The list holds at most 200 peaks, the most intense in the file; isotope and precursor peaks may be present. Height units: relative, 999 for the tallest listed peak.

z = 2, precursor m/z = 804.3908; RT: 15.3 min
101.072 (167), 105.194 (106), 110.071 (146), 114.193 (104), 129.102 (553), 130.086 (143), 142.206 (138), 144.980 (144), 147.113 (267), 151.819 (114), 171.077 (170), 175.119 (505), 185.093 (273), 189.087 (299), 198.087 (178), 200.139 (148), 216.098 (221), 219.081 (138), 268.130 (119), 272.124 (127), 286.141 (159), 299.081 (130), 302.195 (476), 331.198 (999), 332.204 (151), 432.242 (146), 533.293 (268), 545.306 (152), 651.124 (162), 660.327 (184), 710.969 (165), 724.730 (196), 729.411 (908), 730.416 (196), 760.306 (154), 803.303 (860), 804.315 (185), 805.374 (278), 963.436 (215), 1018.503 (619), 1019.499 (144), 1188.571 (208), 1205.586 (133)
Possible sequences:
1. TSSQSVSSDPVTTPSK (90%)
Mods: none
Formula: C65H110N18O29
Calculated mass: 1606.7686 Da
Error: -1.0 ppm
Protein match: Uncharacterized protein (PHATRDRAFT_43443, B7FS92)
Protein positions: 34-49
Precursor neutral mass: 1606.767 Da
Order taken from the database: T1-S2, S3-V6, S7-D9, P10-V11, P14-S15
Annotated peaks: 101.072 imm Q | 129.102 y1-H2O | 130.086 y1-NH3 | 147.113 y1 | 171.077 b2-H2O | 185.093 internal-PS | 189.087 b2 | 198.087 internal-SQ-H2O | 216.098 internal-SQ | 268.130 internal-TPS-H2O | 286.141 internal-TPS | 331.198 y3 | 332.204 y3+i | 432.242 y4 | 533.293 y5 | 729.411 y7 | 730.416 y7+i | 1018.503 y10 | 1019.499 y10+i

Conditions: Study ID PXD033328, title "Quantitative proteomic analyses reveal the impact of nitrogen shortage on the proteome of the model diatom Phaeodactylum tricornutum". Material from Phaeodactylum tricornutum was analysed. The study provides a reference proteome of the model diatom Phaeodactylum tricornutum under nitrogen shortage. Cells were grown for 7 days in triplicate flasks in nitrogen-rich (10N10P) or nitrate-free (00N10P) artificial seawater medium, and proteomes were compared by label-free quantitative proteomics. Recorded for this sample: strain: Pt1 CCMP2561; material: cells; time: 7 days. Proteins were digested with trypsin. Instrument used: Q Exactive HF. Fragmentation used: HCD.